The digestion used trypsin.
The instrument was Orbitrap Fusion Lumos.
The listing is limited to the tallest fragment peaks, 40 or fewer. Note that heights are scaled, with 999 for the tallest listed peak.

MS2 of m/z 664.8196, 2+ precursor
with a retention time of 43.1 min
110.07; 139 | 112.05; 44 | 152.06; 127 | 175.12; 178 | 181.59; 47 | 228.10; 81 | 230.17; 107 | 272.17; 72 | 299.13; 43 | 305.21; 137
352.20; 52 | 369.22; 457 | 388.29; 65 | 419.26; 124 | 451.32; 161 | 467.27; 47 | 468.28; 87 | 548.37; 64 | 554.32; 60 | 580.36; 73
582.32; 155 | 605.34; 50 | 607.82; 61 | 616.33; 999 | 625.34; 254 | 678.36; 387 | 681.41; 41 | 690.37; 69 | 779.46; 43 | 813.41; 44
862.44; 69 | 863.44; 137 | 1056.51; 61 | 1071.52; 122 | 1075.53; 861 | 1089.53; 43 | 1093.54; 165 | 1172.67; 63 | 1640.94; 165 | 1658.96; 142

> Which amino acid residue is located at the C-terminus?
R, that is, arginine.

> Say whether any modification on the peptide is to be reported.
Yes, modified as follows: a TMTpro tag on the N-terminus and phosphorylation on S5.

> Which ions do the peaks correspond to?
175.12 → y1 +R
272.17 → y2 +P
369.22 → y3 +P
419.26 → b1 +(+304.21)-N
582.32 → b2 +Y
352.20 → y3-NH3
862.44 → b5-H3PO4
554.32 → a2
305.21 → intact tag

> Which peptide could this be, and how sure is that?
(+304.21)-NYPNS(+79.97)PPR, probability 99%

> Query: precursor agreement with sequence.
We calculate m/z 664.8196, so the error is 0.0 ppm.